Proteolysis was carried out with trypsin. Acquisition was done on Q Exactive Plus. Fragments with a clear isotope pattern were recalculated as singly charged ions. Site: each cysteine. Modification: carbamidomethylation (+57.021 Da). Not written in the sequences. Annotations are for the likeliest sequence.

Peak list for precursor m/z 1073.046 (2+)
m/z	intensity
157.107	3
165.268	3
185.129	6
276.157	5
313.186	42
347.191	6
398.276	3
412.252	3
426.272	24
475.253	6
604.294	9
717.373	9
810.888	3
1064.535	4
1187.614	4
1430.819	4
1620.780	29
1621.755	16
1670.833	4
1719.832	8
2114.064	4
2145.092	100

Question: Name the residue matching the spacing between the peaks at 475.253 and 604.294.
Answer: Measured gap 129.041 versus residue mass 129.043: a match to glutamate (E).

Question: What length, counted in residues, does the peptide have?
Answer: Its length is 19 residues.

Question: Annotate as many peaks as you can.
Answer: y2 +EK at 276.157, y3 +A at 347.191, y4 +Q at 475.253, y5 +E at 604.294, y6 +L at 717.373, y10 at 1187.614, y14 at 1620.780, y14++ at 810.888, y15 +V at 1719.832, b2 +LA at 185.129, b3 +Q at 313.186, b4 +L at 426.272, b15 at 1670.833, a4 at 398.276, precursor-NH3++ at 1064.535, precursor at 2145.092

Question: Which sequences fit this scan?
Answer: LAQLVSECGNKEVLEQAEK (confidence 0.99)

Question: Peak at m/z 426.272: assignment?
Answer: The peak at m/z 426.272 is assigned to b4, which represents the first 4 residues (LAQL), charge 1+.

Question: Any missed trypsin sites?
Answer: Yes: after K11 (1 in all).

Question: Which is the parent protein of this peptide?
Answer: Anthranilate phosphoribosyltransferase (trpD, A0A060HDD1), residues 338 to 356.